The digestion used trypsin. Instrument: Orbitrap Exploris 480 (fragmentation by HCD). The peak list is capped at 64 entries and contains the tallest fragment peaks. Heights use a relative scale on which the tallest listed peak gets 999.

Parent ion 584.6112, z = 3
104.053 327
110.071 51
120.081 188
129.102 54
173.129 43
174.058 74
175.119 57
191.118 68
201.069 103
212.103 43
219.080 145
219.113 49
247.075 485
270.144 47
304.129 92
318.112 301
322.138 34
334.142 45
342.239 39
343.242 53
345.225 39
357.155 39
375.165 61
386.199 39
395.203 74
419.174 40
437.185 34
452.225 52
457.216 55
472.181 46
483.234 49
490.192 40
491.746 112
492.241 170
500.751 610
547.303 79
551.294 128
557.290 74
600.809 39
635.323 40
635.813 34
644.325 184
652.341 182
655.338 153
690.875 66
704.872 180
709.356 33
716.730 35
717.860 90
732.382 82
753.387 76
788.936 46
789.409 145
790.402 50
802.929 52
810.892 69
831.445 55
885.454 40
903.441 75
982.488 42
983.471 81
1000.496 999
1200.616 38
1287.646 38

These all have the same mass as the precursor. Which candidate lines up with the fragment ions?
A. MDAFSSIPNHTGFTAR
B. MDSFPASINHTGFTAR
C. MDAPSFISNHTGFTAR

Pick A, MDAFSSIPNHTGFTAR. How many b and y ions match? 17 for A, 10 for B and 12 for C.

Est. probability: 99%
Identified fragments: [(1000.496, "y9"), (500.751, "y9(2+)"), (247.075, "b2"), (104.053, "immonium M"), (318.112, "b3"), (120.081, "immonium F"), (644.325, "y12(2+)"), (652.341, "y6"), (492.241, "y9-NH3(2+)"), (219.080, "a2"), (551.294, "y5"), (491.746, "y9-H2O(2+)"), (304.129, "internal-FSS-H2O"), (717.860, "y13(2+)"), (983.471, "y9-NH3"), (903.441, "y8"), (395.203, "y7(2+)"), (557.290, "y10(2+)"), (810.892, "y15(2+)"), (191.118, "internal-AF-CO"), (175.119, "y1"), (452.225, "y8(2+)"), (110.071, "immonium H"), (219.113, "internal-AF"), (334.142, "internal-DAF"), (212.103, "internal-PN"), (982.488, "y9-H2O"), (386.199, "y7-H2O(2+)"), (600.809, "y11(2+)"), (1287.646, "y12"), (1200.616, "y11"), (322.138, "internal-FSS"), (635.813, "y12-NH3(2+)")]
Looks chimeric with: GMPVRDTGRPIEVPVGQCVLGR (4+), giving y3 345.225, y5 547.303, y7 732.382, y8 831.445